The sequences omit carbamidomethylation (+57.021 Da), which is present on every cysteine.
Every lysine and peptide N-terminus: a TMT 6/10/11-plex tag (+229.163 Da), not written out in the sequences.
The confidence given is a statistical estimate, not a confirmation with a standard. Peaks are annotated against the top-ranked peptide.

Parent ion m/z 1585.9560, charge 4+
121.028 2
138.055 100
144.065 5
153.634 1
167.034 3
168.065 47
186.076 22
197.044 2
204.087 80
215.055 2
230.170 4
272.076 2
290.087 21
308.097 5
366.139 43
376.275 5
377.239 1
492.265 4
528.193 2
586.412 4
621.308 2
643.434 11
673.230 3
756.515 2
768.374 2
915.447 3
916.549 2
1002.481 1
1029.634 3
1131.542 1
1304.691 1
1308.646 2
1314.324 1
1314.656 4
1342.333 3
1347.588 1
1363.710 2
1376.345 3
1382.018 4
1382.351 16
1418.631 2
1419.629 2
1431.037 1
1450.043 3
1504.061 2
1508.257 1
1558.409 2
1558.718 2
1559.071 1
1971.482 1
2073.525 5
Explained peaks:
376.275  y1
586.412  y3
643.434  y4
756.515  y5
916.549  y6
1029.634  y7
1304.691  y9
377.239  b1
492.265  b2
621.308  b3
768.374  b4
915.447  b5
1002.481  b6
1347.588  b9
1418.631  b10
138.055  HexNAc fragment oxonium
144.065  HexNAc fragment oxonium
168.065  HexNAc-2H2O oxonium
186.076  HexNAc-H2O oxonium
204.087  HexNAc oxonium
290.087  NeuGc-H2O oxonium
308.097  NeuGc oxonium
366.139  HexHexNAc oxonium
528.193  Hex2HexNAc oxonium
1314.324  Y0+++
1382.018  Y1+++
230.170  cleaved tag
1314.656  Y0+++ isotope
1382.351  Y1+++ isotope
1419.629  b10 isotope
Sequences that fit: {"FDEFFSQGCAPGYEKN[+2398.8151]STLCDLCIGPLK selected as M+1": 0.90}
Modifications: an N-glycan of composition HexNAc4Hex6NeuGc2 on N16
Formula: C257[13C]12H419N44[15N]3O120S3
Matched intensity: 90%
Measured neutral mass: 6339.795 Da (M+1 peak)
Order not fixed by the main ion series: Q7-C9, P11-L19, C20-D21, P26-L27

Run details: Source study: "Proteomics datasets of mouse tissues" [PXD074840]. Species of origin: Mus musculus. Sample details: strain: C57BL/6N; sex: male and female mixed in TMT set. The digest was prepared with trypsin. Fragment spectra were generated by HCD and measured on Orbitrap Exploris 240.